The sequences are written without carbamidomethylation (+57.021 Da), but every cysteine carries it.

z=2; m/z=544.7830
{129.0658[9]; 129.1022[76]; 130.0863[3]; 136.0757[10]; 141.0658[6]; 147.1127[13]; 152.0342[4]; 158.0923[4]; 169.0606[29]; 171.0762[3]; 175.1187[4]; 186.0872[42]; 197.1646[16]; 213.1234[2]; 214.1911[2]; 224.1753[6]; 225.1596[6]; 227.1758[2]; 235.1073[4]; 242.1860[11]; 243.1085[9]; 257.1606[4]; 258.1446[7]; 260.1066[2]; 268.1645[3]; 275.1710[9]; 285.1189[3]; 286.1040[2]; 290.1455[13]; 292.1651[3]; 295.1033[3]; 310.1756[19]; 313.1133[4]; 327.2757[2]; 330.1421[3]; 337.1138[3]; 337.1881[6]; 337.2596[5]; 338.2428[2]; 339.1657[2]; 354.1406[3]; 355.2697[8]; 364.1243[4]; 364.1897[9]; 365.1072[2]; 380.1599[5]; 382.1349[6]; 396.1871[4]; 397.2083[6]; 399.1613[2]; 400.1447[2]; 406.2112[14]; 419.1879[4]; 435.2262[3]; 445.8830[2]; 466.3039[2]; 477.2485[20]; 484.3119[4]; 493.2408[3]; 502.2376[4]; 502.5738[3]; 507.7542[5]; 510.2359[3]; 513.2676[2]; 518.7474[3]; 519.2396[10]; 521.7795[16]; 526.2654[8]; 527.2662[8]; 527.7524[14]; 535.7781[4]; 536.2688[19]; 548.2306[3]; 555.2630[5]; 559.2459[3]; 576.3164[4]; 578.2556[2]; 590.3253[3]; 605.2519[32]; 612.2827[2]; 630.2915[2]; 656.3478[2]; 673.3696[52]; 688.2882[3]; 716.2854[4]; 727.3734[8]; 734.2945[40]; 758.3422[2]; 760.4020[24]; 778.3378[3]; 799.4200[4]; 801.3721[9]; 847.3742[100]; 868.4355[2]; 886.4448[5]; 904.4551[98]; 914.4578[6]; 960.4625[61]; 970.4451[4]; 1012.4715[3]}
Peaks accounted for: 175.1187: y1 +R; 290.1455: y2 +S[Formyl]; 419.1879: y3 +E; 548.2306: y4 +E; 605.2519: y5 +G; 734.2945: y6 +E; 847.3742: y7 +L; 960.4625: y8 +L; 242.1860: b2 +KL; 355.2697: b3 +L; 484.3119: b4 +E; 799.4200: b7 +GEE; 158.0923: y1-17; 716.2854: y6-18; 224.1753: b2-18; 225.1596: b2-17; 337.2596: b3-18; 338.2428: b3-17; 466.3039: b4-18; 214.1911: a2; 327.2757: a3; 535.7781: prec-18^2; 536.2688: prec-17^2
Suggested sequence: KLLEGEES[Formyl]R
Estimated probability: 90%
Calculated mass: 1087.5510 Da; Intensity explained: 33%; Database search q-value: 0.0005; Neutral mass: 1087.551 Da; Stretches of unproven order: none

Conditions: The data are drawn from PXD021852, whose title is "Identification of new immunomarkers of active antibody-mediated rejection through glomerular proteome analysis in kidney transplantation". Species of origin: Homo sapiens. Fifty glomerular sections laser-microdissected from FFPE biopsies; formalin cross-link reversal, short SDS-PAGE, in-gel trypsin digestion; nanoLC C18 50 cm, 55 min gradient, Orbitrap Fusion Lumos positive DDA HCD; Mascot search, label-free XIC quantification. Conditions of this sample: material: laser-microdissected glomeruli from FFPE kidney allograft biopsy. Protease used: trypsin. The instrument used was Orbitrap Fusion Lumos.